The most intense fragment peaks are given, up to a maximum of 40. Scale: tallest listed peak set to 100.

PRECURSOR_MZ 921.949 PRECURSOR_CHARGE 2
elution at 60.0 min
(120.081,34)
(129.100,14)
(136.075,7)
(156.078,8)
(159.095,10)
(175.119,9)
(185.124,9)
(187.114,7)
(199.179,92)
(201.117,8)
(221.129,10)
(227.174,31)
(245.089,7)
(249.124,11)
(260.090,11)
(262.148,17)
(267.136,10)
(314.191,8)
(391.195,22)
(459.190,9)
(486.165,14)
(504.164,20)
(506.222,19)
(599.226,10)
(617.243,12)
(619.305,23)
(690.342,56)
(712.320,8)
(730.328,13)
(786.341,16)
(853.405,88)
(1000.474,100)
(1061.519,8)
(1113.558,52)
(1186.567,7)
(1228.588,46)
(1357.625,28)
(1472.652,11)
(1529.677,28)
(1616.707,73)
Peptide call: LISGDEDLFYALDESR (very likely, 90%)
Mods: none; Calculated monoisotopic mass: 1841.8683 Da; Matched intensity: 79%; Cleavages seen: 14 of 15; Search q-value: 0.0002; Residues whose order the peaks leave open: none
What each peak is: 175.119: y1, 262.148: y2, 391.195: y3, 506.222: y4, 619.305: y5, 690.342: y6, 853.405: y7, 1000.474: y8, 1113.558: y9, 1228.588: y10, 1357.625: y11, 1472.652: y12, 1529.677: y13, 1616.707: y14, 227.174: b2, 730.328: b7, 712.320: b7-H2O, 199.179: a2, 260.090: int SGD, 120.081: immonium F, 136.075: immonium Y

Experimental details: Protease for the digest: trypsin.